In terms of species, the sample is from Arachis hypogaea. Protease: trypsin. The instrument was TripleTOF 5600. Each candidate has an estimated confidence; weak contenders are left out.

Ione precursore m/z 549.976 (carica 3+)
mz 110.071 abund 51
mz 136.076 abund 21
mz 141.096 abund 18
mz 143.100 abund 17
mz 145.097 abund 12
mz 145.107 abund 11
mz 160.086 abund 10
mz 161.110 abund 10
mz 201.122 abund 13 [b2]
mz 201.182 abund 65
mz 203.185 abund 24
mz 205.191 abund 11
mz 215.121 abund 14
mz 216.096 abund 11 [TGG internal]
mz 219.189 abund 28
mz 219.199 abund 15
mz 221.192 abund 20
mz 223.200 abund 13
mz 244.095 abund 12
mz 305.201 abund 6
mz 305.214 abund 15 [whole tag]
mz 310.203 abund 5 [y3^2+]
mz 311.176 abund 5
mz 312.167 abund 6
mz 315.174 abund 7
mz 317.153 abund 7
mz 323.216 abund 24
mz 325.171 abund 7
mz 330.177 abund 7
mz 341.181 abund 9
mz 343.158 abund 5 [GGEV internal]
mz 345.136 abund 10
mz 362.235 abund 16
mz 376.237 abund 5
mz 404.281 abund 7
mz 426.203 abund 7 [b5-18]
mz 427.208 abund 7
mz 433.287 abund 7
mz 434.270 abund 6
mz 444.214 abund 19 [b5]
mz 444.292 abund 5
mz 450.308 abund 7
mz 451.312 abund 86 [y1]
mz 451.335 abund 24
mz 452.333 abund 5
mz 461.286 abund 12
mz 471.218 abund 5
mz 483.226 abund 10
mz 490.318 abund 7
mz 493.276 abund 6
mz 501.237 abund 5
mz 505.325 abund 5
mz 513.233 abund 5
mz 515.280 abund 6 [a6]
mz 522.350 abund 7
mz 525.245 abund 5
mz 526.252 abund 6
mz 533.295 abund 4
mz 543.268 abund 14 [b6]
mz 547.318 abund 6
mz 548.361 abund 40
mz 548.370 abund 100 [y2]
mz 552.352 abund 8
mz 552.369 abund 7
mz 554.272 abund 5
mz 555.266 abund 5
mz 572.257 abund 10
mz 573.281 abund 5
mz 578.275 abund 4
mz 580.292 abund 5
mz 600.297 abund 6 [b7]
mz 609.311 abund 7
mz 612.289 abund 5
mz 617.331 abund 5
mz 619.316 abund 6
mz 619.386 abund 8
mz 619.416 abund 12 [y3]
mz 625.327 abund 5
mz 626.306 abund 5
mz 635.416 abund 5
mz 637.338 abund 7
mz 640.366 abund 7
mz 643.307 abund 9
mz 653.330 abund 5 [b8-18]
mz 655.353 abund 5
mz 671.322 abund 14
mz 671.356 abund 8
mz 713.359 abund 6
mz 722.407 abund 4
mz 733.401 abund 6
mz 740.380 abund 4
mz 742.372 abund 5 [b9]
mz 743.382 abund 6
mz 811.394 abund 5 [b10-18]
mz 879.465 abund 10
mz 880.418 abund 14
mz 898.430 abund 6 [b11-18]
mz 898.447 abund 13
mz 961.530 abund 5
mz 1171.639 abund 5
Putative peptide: VTGGEVGAASSLAPK(+304.21) [99%]
Modified residues: an iTRAQ 8-plex tag on K15
Molecular formula: C64[13C]7H122N19[15N]O24
Calculated mass: 1646.9146 Da
Explained intensity: 27%
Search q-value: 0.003
Neutral mass: 1646.906 Da